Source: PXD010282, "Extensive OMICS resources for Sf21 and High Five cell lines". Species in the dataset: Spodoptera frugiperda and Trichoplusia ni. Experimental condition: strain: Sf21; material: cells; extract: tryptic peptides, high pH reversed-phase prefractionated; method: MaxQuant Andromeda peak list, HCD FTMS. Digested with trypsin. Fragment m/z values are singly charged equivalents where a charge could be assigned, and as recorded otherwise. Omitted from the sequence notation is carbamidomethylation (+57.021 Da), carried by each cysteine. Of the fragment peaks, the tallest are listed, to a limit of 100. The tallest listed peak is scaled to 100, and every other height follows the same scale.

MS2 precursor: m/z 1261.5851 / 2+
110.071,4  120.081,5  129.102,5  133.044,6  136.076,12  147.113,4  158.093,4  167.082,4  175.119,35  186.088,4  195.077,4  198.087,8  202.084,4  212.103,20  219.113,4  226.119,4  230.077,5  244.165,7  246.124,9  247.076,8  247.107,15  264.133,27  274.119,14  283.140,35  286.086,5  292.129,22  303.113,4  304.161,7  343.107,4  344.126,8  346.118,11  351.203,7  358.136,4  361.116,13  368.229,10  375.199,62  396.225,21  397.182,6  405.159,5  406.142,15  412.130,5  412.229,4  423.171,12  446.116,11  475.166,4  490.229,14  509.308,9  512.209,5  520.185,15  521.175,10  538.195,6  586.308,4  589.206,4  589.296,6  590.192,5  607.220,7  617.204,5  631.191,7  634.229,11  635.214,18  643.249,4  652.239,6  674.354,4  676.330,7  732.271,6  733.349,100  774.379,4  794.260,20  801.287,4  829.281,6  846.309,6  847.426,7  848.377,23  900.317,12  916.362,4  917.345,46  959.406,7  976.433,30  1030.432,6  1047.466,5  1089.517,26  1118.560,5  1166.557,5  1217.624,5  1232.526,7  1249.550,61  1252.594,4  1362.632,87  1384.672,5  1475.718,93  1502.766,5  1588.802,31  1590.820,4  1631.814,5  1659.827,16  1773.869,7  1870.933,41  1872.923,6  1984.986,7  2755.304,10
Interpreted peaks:
y1 +R	175.119
y2 +E	304.161
y3 +A	375.199
y4 +D	490.229
y5 +V	589.296
y6 +S	676.330
y7 +G	733.349
y8 +D	848.377
y9 +Q	976.433
y10 +I	1089.517
y11 +C	1249.550
y12 +L	1362.632
y13 +I	1475.718
y14 +I	1588.802
y15 +A	1659.827
y16 +N	1773.869
y17 +P	1870.933
y18 +N	1984.986
b2 +QY	292.129
b3 +M	423.171
b4 +D	538.195
b5 +N	652.239
b9	1047.466
y1-NH3	158.093
y9-NH3	959.406
y11-NH3	1232.526
b2-H2O	274.119
b3-H2O	405.159
b3-NH3	406.142
b4-H2O	520.185
b4-NH3	521.175
b5-H2O	634.229
b5-NH3	635.214
b6-NH3	732.271
b7-NH3	846.309
b8-H2O	916.362
b8-NH3	917.345
b9-NH3	1030.432
a2	264.133
precursor-H2O^2+	1252.594
int. NA	186.088
int. DN-CO	202.084
int. NP	212.103
int. DN	230.077
int. MD	247.076
int. PNA	283.140
int. MDN	361.116
int. PNAI	396.225
int. NPNA	397.182
int. PNAII	509.308
immonium C(cam)	133.044
immonium Y	136.076
Rank 1: QYMDNPNAIILCIQDGSVDAER (very high)
Calculated monoisotopic mass: 2521.1577 Da | Share of listed intensity explained: 78% | Cleavages seen: 20 of 21 | Measured neutral mass: 2521.156 Da | Residues whose order the peaks leave open: Q1-Y2